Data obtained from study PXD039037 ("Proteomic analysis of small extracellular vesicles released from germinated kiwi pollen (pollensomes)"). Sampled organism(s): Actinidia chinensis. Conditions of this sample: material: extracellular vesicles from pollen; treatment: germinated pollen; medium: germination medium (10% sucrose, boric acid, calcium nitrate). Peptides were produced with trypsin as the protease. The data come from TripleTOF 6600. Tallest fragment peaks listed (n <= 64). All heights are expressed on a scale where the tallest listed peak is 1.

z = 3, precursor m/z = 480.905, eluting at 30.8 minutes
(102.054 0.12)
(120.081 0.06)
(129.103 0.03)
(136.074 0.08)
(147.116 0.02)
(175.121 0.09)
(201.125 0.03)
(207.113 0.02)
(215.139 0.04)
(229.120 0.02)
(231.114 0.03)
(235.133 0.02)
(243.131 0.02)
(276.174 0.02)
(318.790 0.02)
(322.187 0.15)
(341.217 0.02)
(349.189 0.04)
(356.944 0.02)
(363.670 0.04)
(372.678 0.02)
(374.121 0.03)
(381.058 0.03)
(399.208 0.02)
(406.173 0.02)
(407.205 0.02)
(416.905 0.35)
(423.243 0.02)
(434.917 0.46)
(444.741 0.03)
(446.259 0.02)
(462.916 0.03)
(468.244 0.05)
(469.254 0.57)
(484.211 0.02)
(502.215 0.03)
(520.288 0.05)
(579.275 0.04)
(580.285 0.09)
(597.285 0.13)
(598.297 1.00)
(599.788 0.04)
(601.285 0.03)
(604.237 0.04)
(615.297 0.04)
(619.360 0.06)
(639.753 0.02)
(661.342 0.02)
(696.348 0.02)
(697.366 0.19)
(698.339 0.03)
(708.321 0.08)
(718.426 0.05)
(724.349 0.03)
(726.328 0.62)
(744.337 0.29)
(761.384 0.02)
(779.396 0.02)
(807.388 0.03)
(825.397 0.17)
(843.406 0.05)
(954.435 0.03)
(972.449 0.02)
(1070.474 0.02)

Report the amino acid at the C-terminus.
R = arginine.

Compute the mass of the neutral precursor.
The value is 1439.693 Da, the product of (m/z − 1.00728) and 3.

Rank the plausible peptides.
ELKDEEVEFFR (99%)

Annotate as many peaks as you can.
102.054 = a1 | 120.081 = immonium F | 175.121 = y1 | 215.139 = a2 | 229.120 = int EV | 235.133 = y3^2 | 243.131 = b2 | 322.187 = y2 | 349.189 = y5^2 | 363.670 = b6-H2O^2 | 372.678 = b6^2 | 374.121 = int DEE | 468.244 = b4-H2O | 469.254 = y3 | 502.215 = int KDEE | 580.285 = y4-H2O | 597.285 = b5-H2O | 598.297 = y4 | 599.788 = y9^2 | 615.297 = b5 | 697.366 = y5 | 726.328 = b6-H2O | 744.337 = b6 | 825.397 = b7-H2O | 843.406 = b7 | 954.435 = b8-H2O | 972.449 = b8 | 1070.474 = y8

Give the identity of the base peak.
m/z 598.297 represents y4, namely the last 4 residues (EFFR), charge 1+.